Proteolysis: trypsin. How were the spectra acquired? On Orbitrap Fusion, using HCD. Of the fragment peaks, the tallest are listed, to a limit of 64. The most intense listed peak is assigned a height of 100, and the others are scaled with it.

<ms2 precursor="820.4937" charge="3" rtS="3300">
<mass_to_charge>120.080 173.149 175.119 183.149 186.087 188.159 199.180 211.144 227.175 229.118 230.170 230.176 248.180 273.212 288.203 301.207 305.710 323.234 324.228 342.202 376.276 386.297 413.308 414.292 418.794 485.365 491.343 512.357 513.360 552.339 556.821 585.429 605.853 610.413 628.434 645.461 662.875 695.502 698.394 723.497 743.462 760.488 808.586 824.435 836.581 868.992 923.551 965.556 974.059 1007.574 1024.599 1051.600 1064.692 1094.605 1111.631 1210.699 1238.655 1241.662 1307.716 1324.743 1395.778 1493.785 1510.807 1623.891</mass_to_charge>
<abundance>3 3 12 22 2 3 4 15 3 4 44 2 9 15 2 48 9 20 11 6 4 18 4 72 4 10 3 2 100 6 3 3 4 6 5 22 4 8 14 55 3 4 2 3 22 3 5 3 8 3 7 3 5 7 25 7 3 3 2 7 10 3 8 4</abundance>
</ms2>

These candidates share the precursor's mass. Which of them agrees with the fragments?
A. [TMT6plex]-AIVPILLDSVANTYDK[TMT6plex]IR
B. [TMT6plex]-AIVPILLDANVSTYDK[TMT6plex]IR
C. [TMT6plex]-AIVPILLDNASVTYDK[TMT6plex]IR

Answer: B

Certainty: near certain, 99%
Ion assignments:
513.360  b3
414.292  b2
723.497  b5
301.207  b1
230.170  whole tag
1111.631  y7
836.581  b6
645.461  y3
183.149  internal-PI-28
323.234  y3^2
386.297  a2
273.212  a1
211.144  internal-PI
698.394  y10^2
175.119  y1
324.228  internal-PIL
485.365  a3
1395.778  y10
695.502  a5
1510.807  y11
974.059  y15^2
1024.599  y6
1210.699  y8
1324.743  y9
1094.605  y7-17
342.202  internal-LLD
610.413  b4
552.339  internal-PILLD
1064.692  b8
628.434  y3-17
923.551  y5
199.180  internal-IL-28
662.875  y9^2
229.118  internal-LD
605.853  y8^2
1623.891  y12
760.488  y4
743.462  y4-17
227.175  internal-IL
868.992  y13^2
1493.785  y11-17
1007.574  y6-17
808.586  a6
1307.716  y9-17
186.087  internal-AN
288.203  y2